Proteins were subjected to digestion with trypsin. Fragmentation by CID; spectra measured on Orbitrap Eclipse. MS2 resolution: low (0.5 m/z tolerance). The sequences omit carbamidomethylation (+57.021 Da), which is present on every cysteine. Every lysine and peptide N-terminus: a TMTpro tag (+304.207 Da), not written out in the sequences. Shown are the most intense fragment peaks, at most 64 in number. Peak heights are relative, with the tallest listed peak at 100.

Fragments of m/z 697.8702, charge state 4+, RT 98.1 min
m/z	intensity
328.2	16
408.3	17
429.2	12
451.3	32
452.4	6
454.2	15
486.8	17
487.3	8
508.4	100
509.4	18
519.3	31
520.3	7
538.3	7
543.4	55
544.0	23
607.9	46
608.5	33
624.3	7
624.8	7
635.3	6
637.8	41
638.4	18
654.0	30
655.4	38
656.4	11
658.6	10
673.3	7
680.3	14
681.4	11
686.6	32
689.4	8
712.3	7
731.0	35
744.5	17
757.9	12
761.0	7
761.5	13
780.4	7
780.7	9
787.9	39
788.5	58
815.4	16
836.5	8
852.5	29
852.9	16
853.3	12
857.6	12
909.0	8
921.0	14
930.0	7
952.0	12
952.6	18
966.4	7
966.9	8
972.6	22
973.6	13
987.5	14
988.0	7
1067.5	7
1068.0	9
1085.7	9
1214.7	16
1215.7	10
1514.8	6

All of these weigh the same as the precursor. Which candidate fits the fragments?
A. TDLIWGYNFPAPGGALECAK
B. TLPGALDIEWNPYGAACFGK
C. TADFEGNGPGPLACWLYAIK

Option B, TLPGALDIEWNPYGAACFGK.

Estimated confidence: 99%
Matched peaks:
451.3,y1
508.4,y2
655.4,y3
328.2,y3(2+)
815.4,y4
408.3,y4(2+)
637.8,y9(2+)
787.9,y11(2+)
852.5,y12(2+)
909.0,y13(2+)
966.9,y14(2+)
519.3,b2
673.3,b4
744.5,b5
857.6,b6
972.6,b7
486.8,b7(2+)
1085.7,b8
543.4,b8(2+)
1214.7,b9
607.9,b9(2+)
1514.8,b11
757.9,b11(2+)
952.0,b15(2+)
987.5,b16(2+)
1068.0,b17(2+)
452.4,y1 13C
509.4,y2 13C
520.3,b2 13C
656.4,y3 13C
973.6,b7 13C
1215.7,b9 13C